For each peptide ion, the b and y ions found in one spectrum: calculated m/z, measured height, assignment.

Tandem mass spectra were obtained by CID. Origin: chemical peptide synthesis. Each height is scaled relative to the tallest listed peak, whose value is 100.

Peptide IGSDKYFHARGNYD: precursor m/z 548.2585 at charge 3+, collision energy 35
- 171.11, 2% "b2+"
- 251.14, 1% "b5++"
- 258.14, 1% "b3+"
- 297.11, 3% "y2+"
- 348.16, 1% "y6++"
- 373.17, 5% "b4+"
- 406.20, 1% "b7++"
- 411.15, 2% "y3+"
- 416.69, 11% "y7++"
- 468.17, 6% "y4+"
- 474.73, 8% "b8++"
- 490.22, 3% "y8++"
- 501.27, 3% "b5+"
- 571.75, 2% "y9++"
- 588.30, 2% "b10++"
- 624.27, 4% "y5+"
- 635.80, 16% "y10++"
- 664.33, 2% "b6+"
- 673.83, 16% "b12++"
- 693.32, 4% "y11++"
- 695.31, 12% "y6+"
- 736.83, 43% "y12++"
- 755.37, 31% "b13++"
- 765.34, 100% "y13++"
- 811.40, 2% "b7+"
- 832.37, 3% "y7+"
- 948.46, 1% "b8+"
- 979.44, 1% "y8+"
- 1142.50, 1% "y9+"
- 1270.60, 1% "y10+"

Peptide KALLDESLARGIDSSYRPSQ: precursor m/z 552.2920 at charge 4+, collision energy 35
- 157.12, 1% "b3++"
- 200.14, 1% "b2+"
- 234.11, 2% "y2+"
- 244.13, 2% "y4++"
- 271.17, 1% "b5++"
- 313.22, 4% "b3+"
- 325.67, 15% "y5++"
- 331.16, 26% "y3+"
- 335.69, 2% "b6++"
- 366.55, 1% "b10+++"
- 369.18, 11% "y6++"
- 379.21, 5% "b7++"
- 385.56, 1% "b11+++"
- 412.70, 18% "y7++"
- 423.25, 4% "b12+++"
- 426.31, 10% "b4+"
- 435.75, 7% "b8++"
- 446.22, 1% "y12+++"
- 461.59, 9% "b13+++"
- 470.21, 7% "y8++"
- 471.27, 5% "b9++"
- 487.26, 36% "y4+"
- 519.61, 4% "b15+++"
- 526.75, 2% "y9++"
- 541.33, 8% "b5+"
- 549.32, 1% "b10++"
- 555.26, 1% "y10++"
- 573.97, 2% "b16+++"
- 577.83, 4% "b11++"
- 594.29, 1% "y16+++"
- 626.00, 100% "b17+++"
- 633.32, 9% "y11++"
- 634.37, 26% "b12++"
- 650.33, 69% "y5+"
- 658.35, 7% "b18+++"
- 668.83, 19% "y12++"
- 669.68, 22% "y18+++"
- 670.38, 12% "b6+"
- 687.36, 71% "b19+++"
- 691.89, 52% "b13++"
- 693.36, 24% "y19+++"
- 725.38, 15% "y13++"
- 735.40, 41% "b14++"
- 737.36, 12% "y6+"
- 757.41, 10% "b7+"
- 768.89, 9% "y14++"
- 778.92, 50% "b15++"
- 824.39, 4% "y7+"
- 833.41, 1% "y15++"
- 860.45, 1% "b16++"
- 870.49, 1% "b8+"
- 890.93, 1% "y16++"
- 938.50, 1% "b17++"
- 939.42, 2% "y8+"
- 941.53, 1% "b9+"
- 947.47, 1% "y17++"
- 987.03, 1% "b18++"
- 1052.50, 1% "y9+"
- 1097.63, 1% "b10+"
- 1109.52, 1% "y10+"
- 1154.65, 1% "b11+"
- 1267.74, 1% "b12+"
- 1382.76, 1% "b13+"

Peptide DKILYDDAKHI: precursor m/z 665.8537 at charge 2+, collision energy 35
- 244.13, 16% "b2+"
- 269.16, 38% "y2+"
- 292.16, 1% "y5++"
- 317.18, 1% "b5++"
- 357.21, 36% "b3+"
- 397.26, 4% "y3+"
- 431.21, 1% "y7++"
- 432.21, 1% "b7++"
- 467.73, 1% "b8++"
- 468.29, 14% "y4+"
- 470.30, 34% "b4+"
- 487.75, 3% "y8++"
- 544.29, 15% "y9++"
- 583.32, 25% "y5+"
- 600.31, 39% "b10++"
- 608.34, 55% "y10++"
- 633.36, 23% "b5+"
- 698.35, 28% "y6+"
- 748.39, 26% "b6+"
- 861.41, 86% "y7+"
- 863.41, 23% "b7+"
- 934.45, 10% "b8+"
- 974.49, 100% "y8+"
- 1062.55, 59% "b9+"
- 1087.58, 42% "y9+"
- 1199.61, 1% "b10+"
- 1215.67, 1% "y10+"

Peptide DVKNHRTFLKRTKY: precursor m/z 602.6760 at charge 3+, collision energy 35
- 182.08, 1% "y1+"
- 206.12, 1% "y3++"
- 215.10, 3% "b2+"
- 229.12, 1% "b4++"
- 284.17, 1% "y4++"
- 310.18, 2% "y2+"
- 343.20, 1% "b3+"
- 348.21, 1% "y5++"
- 375.70, 5% "b6++"
- 411.22, 3% "y3+"
- 426.23, 2% "b7++"
- 457.24, 5% "b4+"
- 478.29, 3% "y7++"
- 499.76, 7% "b8++"
- 528.81, 6% "y8++"
- 556.30, 8% "b9++"
- 567.32, 10% "y4+"
- 594.30, 5% "b5+"
- 606.86, 2% "y9++"
- 620.35, 5% "b10++"
- 675.39, 59% "y10++"
- 695.42, 11% "y5+"
- 698.40, 6% "b11++"
- 732.42, 100% "y11++"
- 748.93, 1% "b12++"
- 750.40, 3% "b6+"
- 796.46, 62% "y12++"
- 808.50, 10% "y6+"
- 812.97, 20% "b13++"
- 846.00, 2% "y13++"
- 851.45, 2% "b7+"
- 955.57, 6% "y7+"
- 998.52, 1% "b8+"
- 1056.62, 5% "y8+"
- 1111.60, 1% "b9+"
- 1239.70, 1% "b10+"

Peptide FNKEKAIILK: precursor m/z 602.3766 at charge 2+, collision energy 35
- 260.20, 26% "y2+"
- 262.12, 21% "b2+"
- 279.20, 2% "y5++"
- 324.18, 2% "b5++"
- 343.25, 9% "y6++"
- 373.28, 39% "y3+"
- 390.21, 11% "b3+"
- 416.24, 14% "b7++"
- 471.82, 97% "y8++"
- 472.78, 21% "b8++"
- 486.36, 18% "y4+"
- 519.26, 36% "b4+"
- 529.32, 92% "b9++"
- 557.40, 47% "y5+"
- 647.35, 10% "b5+"
- 685.50, 56% "y6+"
- 718.39, 13% "b6+"
- 814.54, 100% "y7+"
- 831.47, 35% "b7+"
- 942.63, 46% "y8+"
- 944.56, 65% "b8+"
- 1056.68, 5% "y9+"
- 1057.64, 79% "b9+"

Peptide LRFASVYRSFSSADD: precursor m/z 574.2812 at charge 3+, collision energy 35
- 209.13, 1% "b3++"
- 249.07, 16% "y2+"
- 270.19, 1% "b2+"
- 288.17, 1% "b5++"
- 320.11, 3% "y3+"
- 337.70, 2% "b6++"
- 407.14, 7% "y4+"
- 417.26, 1% "b3+"
- 419.23, 2% "b7++"
- 442.69, 1% "y8++"
- 488.30, 1% "b4+"
- 494.17, 10% "y5+"
- 497.29, 21% "b8++"
- 524.22, 8% "y9++"
- 540.80, 6% "b9++"
- 614.34, 26% "b10++"
- 617.27, 1% "y11++"
- 641.24, 1% "y6+"
- 657.85, 23% "b11++"
- 674.40, 3% "b6+"
- 701.37, 17% "b12++"
- 726.33, 1% "y13++"
- 728.27, 7% "y7+"
- 736.89, 68% "b13++"
- 794.40, 100% "b14++"
- 804.38, 1% "y14++"
- 837.46, 1% "b7+"
- 884.37, 1% "y8+"
- 993.56, 1% "b8+"
- 1047.44, 1% "y9+"

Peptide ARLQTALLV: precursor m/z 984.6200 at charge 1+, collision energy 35
- 341.23, 3% "b3+"
- 344.25, 1% "y3+"
- 415.29, 1% "y4+"
- 469.29, 9% "b4+"
- 516.34, 1% "y5+"
- 570.34, 9% "b5+"
- 641.37, 17% "b6+"
- 644.40, 1% "y6+"
- 754.46, 40% "b7+"
- 757.48, 6% "y7+"
- 867.54, 100% "b8+"
- 913.58, 4% "y8+"

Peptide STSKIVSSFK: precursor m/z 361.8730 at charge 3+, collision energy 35
- 147.11, 1% "y1+"
- 147.59, 1% "y2++"
- 189.09, 12% "b2+"
- 191.11, 1% "y3++"
- 202.61, 1% "b4++"
- 234.63, 6% "y4++"
- 284.16, 1% "y5++"
- 308.69, 8% "b6++"
- 352.20, 1% "b7++"
- 381.21, 5% "y3+"
- 395.72, 1% "b8++"
- 404.75, 4% "y7++"
- 448.27, 100% "y8++"
- 468.25, 38% "y4+"
- 469.25, 12% "b9++"
- 498.79, 9% "y9++"
- 517.30, 9% "b5+"
- 567.31, 5% "y5+"
- 616.37, 2% "b6+"
- 680.40, 4% "y6+"
- 703.40, 1% "b7+"
- 790.43, 1% "b8+"
- 808.49, 1% "y7+"
- 895.52, 1% "y8+"

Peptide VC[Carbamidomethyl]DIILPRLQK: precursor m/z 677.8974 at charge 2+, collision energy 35
- 260.11, 8% "b2+"
- 275.17, 1% "y2+"
- 321.21, 1% "y5++"
- 375.13, 37% "b3+"
- 388.26, 2% "y3+"
- 434.29, 1% "y7++"
- 484.27, 2% "b8++"
- 488.22, 21% "b4+"
- 490.83, 9% "y8++"
- 540.82, 1% "b9++"
- 544.36, 6% "y4+"
- 548.35, 8% "y9++"
- 601.30, 23% "b5+"
- 628.36, 25% "y10++"
- 641.41, 100% "y5+"
- 714.39, 12% "b6+"
- 754.49, 64% "y6+"
- 811.44, 1% "b7+"
- 867.58, 60% "y7+"
- 967.54, 3% "b8+"
- 980.66, 14% "y8+"
- 1080.62, 3% "b9+"
- 1095.69, 28% "y9+"
- 1208.68, 10% "b10+"
- 1255.72, 1% "y10+"

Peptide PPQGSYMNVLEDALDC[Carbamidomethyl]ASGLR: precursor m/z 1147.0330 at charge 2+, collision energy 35
- 323.17, 1% "b3+"
- 345.22, 1% "y3+"
- 380.19, 3% "b4+"
- 432.26, 2% "y4+"
- 467.22, 4% "b5+"
- 503.29, 3% "y5+"
- 539.25, 1% "y10++"
- 630.29, 9% "b6+"
- 660.32, 1% "y12++"
- 663.32, 76% "y6+"
- 709.85, 1% "y13++"
- 761.33, 13% "b7+"
- 778.35, 24% "y7+"
- 832.39, 2% "y15++"
- 875.37, 13% "b8+"
- 891.44, 14% "y8+"
- 957.44, 8% "y17++"
- 962.47, 100% "y9+"
- 974.44, 21% "b9+"
- 985.95, 2% "y18++"
- 1049.98, 5% "y19++"
- 1077.50, 35% "y10+"
- 1087.52, 12% "b10+"
- 1098.51, 36% "y20++"
- 1206.54, 39% "y11+"
- 1216.57, 16% "b11+"
- 1319.63, 73% "y12+"
- 1331.59, 62% "b12+"
- 1402.63, 5% "b13+"
- 1418.69, 30% "y13+"
- 1515.71, 11% "b14+"
- 1532.74, 37% "y14+"
- 1630.74, 56% "b15+"
- 1663.78, 21% "y15+"
- 1790.77, 1% "b16+"
- 1826.84, 12% "y16+"
- 1861.81, 2% "b17+"
- 1913.87, 5% "y17+"
- 1948.84, 1% "b18+"
- 1970.89, 13% "y18+"